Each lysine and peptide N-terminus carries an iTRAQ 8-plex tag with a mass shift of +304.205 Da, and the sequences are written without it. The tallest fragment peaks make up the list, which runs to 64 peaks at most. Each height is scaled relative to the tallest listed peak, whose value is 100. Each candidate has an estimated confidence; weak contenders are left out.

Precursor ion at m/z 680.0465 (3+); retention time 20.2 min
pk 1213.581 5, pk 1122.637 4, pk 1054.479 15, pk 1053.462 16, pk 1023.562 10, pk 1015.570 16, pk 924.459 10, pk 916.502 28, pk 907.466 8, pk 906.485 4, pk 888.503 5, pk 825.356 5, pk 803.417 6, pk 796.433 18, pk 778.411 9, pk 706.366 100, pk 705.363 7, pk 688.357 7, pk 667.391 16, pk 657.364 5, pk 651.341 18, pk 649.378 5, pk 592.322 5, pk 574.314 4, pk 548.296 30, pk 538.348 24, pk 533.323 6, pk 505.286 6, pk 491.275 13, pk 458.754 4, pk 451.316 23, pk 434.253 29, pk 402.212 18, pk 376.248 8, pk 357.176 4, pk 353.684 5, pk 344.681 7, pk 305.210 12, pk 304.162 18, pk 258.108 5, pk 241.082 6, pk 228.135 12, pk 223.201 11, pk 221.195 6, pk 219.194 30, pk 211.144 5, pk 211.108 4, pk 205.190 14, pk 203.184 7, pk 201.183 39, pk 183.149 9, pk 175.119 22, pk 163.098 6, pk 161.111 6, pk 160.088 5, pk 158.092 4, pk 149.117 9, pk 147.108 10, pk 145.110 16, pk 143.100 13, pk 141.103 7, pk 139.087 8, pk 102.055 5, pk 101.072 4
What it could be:
* EASNPLVVQEESK (confident)
Modified residues: only the fixed ones; Monoisotopic mass: 2037.1204 Da; Error: -1.3 ppm; Taxon: Acanthochromis polyacanthus; Precursor neutral mass: 2037.118 Da
Peaks accounted for: 451.316 -> y1, 538.348 -> y2, 667.391 -> y3, 796.433 -> y4, 1023.562 -> y6, 1122.637 -> y7, 434.253 -> b1, 505.286 -> b2, 592.322 -> b3, 706.366 -> b4, 803.417 -> b5, 916.502 -> b6, 1015.570 -> b7, 649.378 -> y3-H2O, 906.485 -> y5-H2O, 907.466 -> y5-NH3, 574.314 -> b3-H2O, 688.357 -> b4-H2O, 888.503 -> a6, 183.149 -> int(PL-CO), 211.144 -> int(PL), 228.135 -> int(VQ), 258.108 -> int(QE), 357.176 -> int(VQE), 101.072 -> imm. Q, 102.055 -> imm. E, 305.210 -> whole tag

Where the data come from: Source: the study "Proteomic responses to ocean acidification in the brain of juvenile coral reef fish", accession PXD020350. Sample species: Acanthochromis polyacanthus. Sample details: material: whole brain; time: juvenile, 5 weeks old; extract: protein, tryptic peptides, SCX fractionated; mixed channels: control and elevated CO2 (short-term, long-term, inter-generational) for sensitive and tolerant parental phenotypes. Peptides were generated by digestion with trypsin. MS used: Q Exactive HF.